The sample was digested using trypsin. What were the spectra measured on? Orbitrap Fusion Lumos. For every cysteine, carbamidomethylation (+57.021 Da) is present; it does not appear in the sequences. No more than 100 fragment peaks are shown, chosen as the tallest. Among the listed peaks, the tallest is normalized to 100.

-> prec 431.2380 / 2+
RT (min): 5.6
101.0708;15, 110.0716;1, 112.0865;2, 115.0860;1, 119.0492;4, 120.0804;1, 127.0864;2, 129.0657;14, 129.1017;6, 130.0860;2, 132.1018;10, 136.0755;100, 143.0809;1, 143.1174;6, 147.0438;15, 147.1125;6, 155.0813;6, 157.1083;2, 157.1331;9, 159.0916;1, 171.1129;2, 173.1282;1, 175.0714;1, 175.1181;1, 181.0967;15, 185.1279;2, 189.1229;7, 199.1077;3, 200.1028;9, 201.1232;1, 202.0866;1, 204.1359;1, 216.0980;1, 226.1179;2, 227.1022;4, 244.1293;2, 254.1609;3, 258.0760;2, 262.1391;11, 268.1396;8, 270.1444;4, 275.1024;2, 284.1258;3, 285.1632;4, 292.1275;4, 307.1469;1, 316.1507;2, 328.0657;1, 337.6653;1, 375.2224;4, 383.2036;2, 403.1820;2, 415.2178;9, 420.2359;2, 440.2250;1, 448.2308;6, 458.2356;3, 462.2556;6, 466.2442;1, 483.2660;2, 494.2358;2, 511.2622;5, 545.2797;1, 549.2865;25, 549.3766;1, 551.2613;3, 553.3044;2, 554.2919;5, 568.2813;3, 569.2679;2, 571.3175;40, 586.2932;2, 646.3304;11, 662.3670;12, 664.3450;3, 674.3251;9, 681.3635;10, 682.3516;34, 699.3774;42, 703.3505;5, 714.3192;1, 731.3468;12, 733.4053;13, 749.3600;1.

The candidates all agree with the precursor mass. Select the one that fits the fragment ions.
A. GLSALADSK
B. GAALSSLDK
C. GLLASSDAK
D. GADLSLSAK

Pick B, GAALSSLDK. Count the b and y ions that match: 2 for A, 9 for B, 2 for C and 3 for D.

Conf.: almost certain, 99%
Annotated peaks: 101.0708: a2, 129.0657: b2, 129.1017: y1-H2O, 130.0860: y1-NH3, 147.1125: y1, 200.1028: b3, 244.1293: y2-H2O, 262.1391: y2, 316.1507: int(SLD), 375.2224: y3, 403.1820: int(SSLD), 462.2556: y4, 549.2865: y5, 662.3670: y6, 733.4053: y7